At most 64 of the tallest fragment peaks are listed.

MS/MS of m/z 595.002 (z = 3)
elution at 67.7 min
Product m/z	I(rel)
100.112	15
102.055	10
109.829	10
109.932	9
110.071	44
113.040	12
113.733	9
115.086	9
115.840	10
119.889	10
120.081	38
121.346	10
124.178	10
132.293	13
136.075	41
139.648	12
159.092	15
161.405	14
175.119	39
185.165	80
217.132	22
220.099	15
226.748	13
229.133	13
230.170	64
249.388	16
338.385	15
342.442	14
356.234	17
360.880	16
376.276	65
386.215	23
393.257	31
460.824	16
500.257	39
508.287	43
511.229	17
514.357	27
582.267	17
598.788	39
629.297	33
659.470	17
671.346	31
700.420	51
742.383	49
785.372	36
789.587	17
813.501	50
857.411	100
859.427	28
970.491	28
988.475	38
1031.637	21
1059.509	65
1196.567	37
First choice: K[TMT6plex]GVEGLIDIENPNR (95%)
Monoisotopic mass: 1781.9839 Da | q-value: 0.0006 | Source protein: Casein kinase substrate phosphoprotein PP28 domain-containing protein (PDAP1, A0ABI7WC42) | Residues: 184-197 | Taxon: Felis catus | Residues whose order the peaks leave open: K1-V3, E4-G5, P12-N13
Assignments: 175.119 = y1, 386.215 = y3, 500.257 = y4, 629.297 = y5, 742.383 = y6, 857.411 = y7, 970.491 = y8, 514.357 = b3, 700.420 = b5, 813.501 = b6, 102.055 = imm E, 230.170 = tag ion

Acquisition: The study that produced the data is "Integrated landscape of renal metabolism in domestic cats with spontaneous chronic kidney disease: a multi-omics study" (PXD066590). The sample originates from Felis catus. The sample: material: kidney medulla. Digested with trypsin. Spectra were acquired on Orbitrap Fusion Lumos.